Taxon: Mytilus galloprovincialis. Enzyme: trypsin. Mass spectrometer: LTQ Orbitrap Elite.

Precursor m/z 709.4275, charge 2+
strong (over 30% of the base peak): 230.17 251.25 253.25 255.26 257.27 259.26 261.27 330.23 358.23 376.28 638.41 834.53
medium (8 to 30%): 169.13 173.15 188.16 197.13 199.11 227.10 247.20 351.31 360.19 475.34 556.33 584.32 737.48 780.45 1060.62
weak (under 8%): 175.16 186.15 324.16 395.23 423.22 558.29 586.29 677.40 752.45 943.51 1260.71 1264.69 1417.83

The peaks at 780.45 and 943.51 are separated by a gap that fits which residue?
The gap comes to 163.06. The residue that fits is tyrosine (Y), residue mass 163.06.

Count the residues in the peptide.
Residue count: 8.

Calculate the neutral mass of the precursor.
First m/z − 1.00728, then × 2: 1416.840 Da.

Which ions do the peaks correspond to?
230.17 (intact tag); 324.16 (PEP internal); 330.23 (a1); 358.23 (b1); 360.19 (PVY internal); 376.28 (y1); 423.22 (PEPV internal); 475.34 (y2); 556.33 (a3); 584.32 (b3); 586.29 (PEPVY internal); 638.41 (y3); 737.48 (y4); 752.45 (a5); 780.45 (b5); 834.53 (y5); 943.51 (b6); 1060.62 (y7)

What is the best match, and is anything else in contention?
1. (+229.16)-QPEPVYVK(+229.16), probability 99%

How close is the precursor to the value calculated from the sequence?
That is an error of +1.6 ppm, since the calculated m/z is 709.4264.

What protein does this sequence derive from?
Selenium-binding protein 1 (MGAL_10B044391, A0A8B6CLA2), residues 384 to 391 (other genes whose proteins hold it: 1).

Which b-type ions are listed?
b1, b3, b5 and b6.

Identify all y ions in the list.
y1, y2, y3, y4, y5 and y7.